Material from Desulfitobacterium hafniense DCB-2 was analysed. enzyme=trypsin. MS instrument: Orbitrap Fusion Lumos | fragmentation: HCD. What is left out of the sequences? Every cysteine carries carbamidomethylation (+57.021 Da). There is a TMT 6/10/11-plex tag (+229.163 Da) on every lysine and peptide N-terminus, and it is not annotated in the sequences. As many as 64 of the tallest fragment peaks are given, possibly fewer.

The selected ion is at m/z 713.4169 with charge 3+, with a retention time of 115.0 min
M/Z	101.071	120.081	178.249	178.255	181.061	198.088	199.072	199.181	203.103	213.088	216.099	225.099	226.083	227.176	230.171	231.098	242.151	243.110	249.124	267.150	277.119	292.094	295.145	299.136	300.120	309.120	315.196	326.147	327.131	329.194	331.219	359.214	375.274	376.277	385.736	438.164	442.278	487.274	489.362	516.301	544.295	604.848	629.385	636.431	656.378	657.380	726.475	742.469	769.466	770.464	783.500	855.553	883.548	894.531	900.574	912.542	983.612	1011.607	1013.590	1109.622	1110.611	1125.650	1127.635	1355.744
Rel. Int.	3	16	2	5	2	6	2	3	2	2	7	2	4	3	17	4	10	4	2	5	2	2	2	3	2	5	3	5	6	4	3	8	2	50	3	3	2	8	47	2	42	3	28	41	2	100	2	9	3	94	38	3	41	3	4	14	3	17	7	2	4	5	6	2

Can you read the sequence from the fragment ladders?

Since the precursor at m/z 713.4169 has charge 3+, its neutral mass is 2137.229 Da.

y ions read from the C-terminal end; the starting point is water plus a proton (19.018):
y1 376.277: +357.259 = K(+229.16)
y2 489.362: +113.085 = L/I
y3 636.431: +147.069 = F
y4 783.500: +147.069 = F
y5 912.542: +129.042 = E
y6 1013.590: +101.048 = T
y7 1127.635: +114.045 = N
Going from the last y ion to the whole peptide (MH+): 1010.60 = unidentified residues

In the b series, reading runs from the N-terminus and begins at a proton (1.007):
b1 359.214: +358.207 = E with the terminal +229.16
b2 487.274: +128.060 = Q
b3 544.295: +57.021 = G
b4 657.380: +113.085 = L/I
b5 770.464: +113.084 = L/I
b6 883.548: +113.084 = L/I
b7 1011.607: +128.059 = Q
b8 1125.650: +114.043 = N
b10 1355.744: +230.094 = a gap that could be E + T, or M + V

The assignment is EQGIILQNTEFFLK, and calculation gives its mass as 2137.219 Da. Telling L from I takes more than these masses.

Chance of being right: 0.99
Peak identities:
376.277	y1
489.362	y2
636.431	y3
783.500	y4
912.542	y5
1013.590	y6
1127.635	y7
359.214	b1
487.274	b2
544.295	b3
657.380	b4
770.464	b5
883.548	b6
1011.607	b7
1125.650	b8
1355.744	b10
894.531	y5-18
1109.622	y7-18
1110.611	y7-17
331.219	a1
516.301	a3
629.385	a4
742.469	a5
855.553	a6
983.612	a7
198.088	internal NT-18
199.181	internal II-28
203.103	internal TE-28
213.088	internal TE-18
216.099	internal NT
227.176	internal II
231.098	internal TE
242.151	internal LQ
243.110	internal QN
249.124	internal EF-28
267.150	internal FF-28
277.119	internal EF
295.145	internal FF
101.071	imm(Q)
120.081	imm(F)
230.171	cleaved tag